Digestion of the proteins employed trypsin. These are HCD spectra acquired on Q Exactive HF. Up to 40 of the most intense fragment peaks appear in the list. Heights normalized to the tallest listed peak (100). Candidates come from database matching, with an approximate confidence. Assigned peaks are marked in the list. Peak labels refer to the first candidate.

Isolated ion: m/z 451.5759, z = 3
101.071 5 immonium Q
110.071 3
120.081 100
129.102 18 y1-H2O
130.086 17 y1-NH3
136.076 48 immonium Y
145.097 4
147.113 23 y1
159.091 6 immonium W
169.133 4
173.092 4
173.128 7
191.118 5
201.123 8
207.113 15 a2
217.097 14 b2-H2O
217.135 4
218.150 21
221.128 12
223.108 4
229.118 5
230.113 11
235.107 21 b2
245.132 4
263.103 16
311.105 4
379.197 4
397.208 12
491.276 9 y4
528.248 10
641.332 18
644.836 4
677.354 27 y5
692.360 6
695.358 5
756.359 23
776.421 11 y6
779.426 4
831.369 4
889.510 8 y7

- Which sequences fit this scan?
  YATQLVWGRMK (99%)

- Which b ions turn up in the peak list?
  b2.

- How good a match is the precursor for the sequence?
  Expected m/z 451.5763; deviation -0.9 ppm.